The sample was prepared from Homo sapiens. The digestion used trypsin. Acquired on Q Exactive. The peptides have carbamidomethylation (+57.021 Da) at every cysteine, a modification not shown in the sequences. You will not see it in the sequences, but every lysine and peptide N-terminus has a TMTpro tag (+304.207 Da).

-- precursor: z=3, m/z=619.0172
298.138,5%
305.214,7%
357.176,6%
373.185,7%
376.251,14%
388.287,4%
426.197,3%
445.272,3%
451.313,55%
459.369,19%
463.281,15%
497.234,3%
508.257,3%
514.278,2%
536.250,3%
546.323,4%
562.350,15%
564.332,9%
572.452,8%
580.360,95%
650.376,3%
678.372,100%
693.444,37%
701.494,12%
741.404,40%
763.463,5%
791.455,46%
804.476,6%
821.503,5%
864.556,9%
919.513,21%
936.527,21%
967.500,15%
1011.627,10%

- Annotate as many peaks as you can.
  {"305.21": "tag ion", "357.18": "LQD internal", "376.25": "b1", "445.27": "b2-18", "451.31": "y1", "463.28": "b2", "546.32": "b3-18", "562.35": "y2-18", "564.33": "b3", "580.36": "y2", "650.38": "a4", "678.37": "b4", "693.44": "y3", "763.46": "a5", "791.46": "b5", "804.48": "y4-17", "821.50": "y4", "919.51": "b6", "936.53": "y5"}

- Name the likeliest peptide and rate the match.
  ASTNLQDQLEK (secure)

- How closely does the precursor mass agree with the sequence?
  A theoretical m/z of 619.0187 puts the error at -2.5 ppm.

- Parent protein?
  Double-stranded RNA-binding protein Staufen homolog 2 (STAU2, Q9NUL3), residues 377 to 387.

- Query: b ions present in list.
  b1, b2, b3, b4, b5 and b6.